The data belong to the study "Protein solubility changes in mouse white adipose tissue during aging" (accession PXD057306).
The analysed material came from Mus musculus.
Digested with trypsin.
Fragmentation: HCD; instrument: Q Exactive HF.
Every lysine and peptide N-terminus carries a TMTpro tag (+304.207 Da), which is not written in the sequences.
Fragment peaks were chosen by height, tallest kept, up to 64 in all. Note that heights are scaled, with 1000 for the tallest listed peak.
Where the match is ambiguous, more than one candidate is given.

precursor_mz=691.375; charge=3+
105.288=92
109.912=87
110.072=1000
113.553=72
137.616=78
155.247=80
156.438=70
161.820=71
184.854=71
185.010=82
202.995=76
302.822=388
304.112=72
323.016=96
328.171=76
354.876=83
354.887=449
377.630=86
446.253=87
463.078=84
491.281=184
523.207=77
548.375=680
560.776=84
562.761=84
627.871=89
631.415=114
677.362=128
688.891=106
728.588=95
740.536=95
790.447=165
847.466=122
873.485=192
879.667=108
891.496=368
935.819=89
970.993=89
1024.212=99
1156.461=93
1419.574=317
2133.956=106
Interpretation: ADWLTHYWM[+15.9949]PK
How sure: 0.99
PTMs: oxidation on M9
Intensity explained: 42%
Backbone bonds with an ion: 5 of 10
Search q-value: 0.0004
Species: Mus musculus
Order not shown by the fragments: A1-D2, H6-M9, P10-K11
Explained peaks:
110.072,imm(H)
548.375,y2
891.496,b5
873.485,b5-H2O
491.281,b2
790.447,b4
677.362,b3
631.415,y3-CH4SO